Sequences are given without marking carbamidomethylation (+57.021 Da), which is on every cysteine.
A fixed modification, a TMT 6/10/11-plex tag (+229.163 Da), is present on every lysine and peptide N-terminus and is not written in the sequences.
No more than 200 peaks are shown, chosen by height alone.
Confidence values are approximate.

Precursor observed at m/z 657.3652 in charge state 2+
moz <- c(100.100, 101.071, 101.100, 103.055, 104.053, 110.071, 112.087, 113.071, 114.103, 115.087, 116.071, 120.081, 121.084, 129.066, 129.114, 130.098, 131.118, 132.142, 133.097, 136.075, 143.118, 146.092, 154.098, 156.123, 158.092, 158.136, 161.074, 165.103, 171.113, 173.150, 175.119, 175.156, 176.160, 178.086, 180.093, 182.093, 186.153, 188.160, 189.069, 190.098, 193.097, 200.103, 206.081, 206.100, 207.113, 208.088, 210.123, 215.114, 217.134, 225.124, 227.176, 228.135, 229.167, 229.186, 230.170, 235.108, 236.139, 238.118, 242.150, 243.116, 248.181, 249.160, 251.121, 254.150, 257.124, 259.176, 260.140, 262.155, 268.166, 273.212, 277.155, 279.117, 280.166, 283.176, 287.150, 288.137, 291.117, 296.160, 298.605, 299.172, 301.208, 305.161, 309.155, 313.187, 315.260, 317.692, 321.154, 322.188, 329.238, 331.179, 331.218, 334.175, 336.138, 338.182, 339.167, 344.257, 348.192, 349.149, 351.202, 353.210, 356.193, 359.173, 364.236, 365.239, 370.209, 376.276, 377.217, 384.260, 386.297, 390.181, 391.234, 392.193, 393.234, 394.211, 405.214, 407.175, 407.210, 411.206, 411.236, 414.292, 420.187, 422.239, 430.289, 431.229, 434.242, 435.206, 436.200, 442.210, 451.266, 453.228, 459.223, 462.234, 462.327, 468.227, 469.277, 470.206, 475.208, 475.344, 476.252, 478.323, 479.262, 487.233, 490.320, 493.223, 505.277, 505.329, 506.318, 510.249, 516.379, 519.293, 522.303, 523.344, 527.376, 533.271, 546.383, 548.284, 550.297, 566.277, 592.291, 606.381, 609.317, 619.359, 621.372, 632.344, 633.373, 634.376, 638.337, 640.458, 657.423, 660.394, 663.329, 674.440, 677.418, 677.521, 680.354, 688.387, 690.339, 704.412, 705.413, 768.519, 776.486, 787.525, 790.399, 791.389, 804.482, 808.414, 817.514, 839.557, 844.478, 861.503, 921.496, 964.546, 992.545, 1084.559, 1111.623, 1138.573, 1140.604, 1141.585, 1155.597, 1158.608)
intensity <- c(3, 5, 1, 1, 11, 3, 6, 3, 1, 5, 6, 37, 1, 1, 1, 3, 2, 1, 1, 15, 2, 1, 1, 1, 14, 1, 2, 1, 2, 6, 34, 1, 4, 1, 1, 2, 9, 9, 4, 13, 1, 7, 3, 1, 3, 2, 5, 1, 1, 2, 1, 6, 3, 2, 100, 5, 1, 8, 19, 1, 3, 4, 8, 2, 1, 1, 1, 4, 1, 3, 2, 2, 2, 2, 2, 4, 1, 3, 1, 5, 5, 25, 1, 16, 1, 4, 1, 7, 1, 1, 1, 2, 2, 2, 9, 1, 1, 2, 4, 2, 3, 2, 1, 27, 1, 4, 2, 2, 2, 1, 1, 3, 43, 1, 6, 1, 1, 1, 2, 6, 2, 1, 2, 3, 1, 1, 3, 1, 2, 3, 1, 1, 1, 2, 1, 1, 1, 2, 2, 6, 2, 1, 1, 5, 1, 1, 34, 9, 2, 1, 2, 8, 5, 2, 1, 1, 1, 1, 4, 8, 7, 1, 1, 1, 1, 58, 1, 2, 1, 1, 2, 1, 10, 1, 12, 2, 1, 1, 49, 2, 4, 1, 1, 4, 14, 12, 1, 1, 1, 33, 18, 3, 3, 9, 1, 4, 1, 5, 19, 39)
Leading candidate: YLQAVGMFR
ID confidence: 99%
Competing matches: none
Chemical formula: C58[13C]4H97N14[15N]O14S
Calculated monoisotopic mass: 1312.7165 Da
Mass error: -0.5 ppm
Species: Homo sapiens
Neutral mass: 1312.716 Da
Peak identities: immonium Q 101.071 | immonium M 104.053 | immonium R-NH3 112.087 | immonium F 120.081 | immonium F isotope 121.084 | immonium R 129.114 | immonium Y 136.075 | int. AV-CO 143.118 | y1-NH3 158.092 | int. GM-CO 161.074 | int. AV 171.113 | y1 175.119 | int. GM 189.069 | int. QA 200.103 | int. AVG 228.135 | cleaved tag 230.170 | int. LQ 242.150 | int. MF-CO 251.121 | int. MF 279.117 | int. VGM 288.137 | int. QAV 299.172 | y5++ 305.161 | int. LQA 313.187 | y2 322.188 | int. GMF 336.138 | int. QAVG 356.193 | int. AVGM 359.173 | a1 365.239 | b1 393.234 | int. VGMF 435.206 | y3-NH3 436.200 | y3 453.228 | a2 478.323 | y4-NH3 493.223 | b2 506.318 | y4 510.249 | y5-NH3 592.291 | a3 606.381 | y5 609.317 | b3 634.376 | y6-NH3 663.329 | a4 677.418 | y6 680.354 | b4-NH3 688.387 | b4 705.413 | a5 776.486 | y7-NH3 791.389 | b5 804.482 | y7 808.414 | b6-NH3 844.478 | b6 861.503 | y8 921.496 | a7 964.546 | b7 992.545

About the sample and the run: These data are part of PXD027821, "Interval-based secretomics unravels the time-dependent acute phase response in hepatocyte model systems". Species: Homo sapiens. Experimental condition: material: secretome (cell culture supernatant). Peptides were generated by digestion with trypsin. Instrument of acquisition: Q Exactive.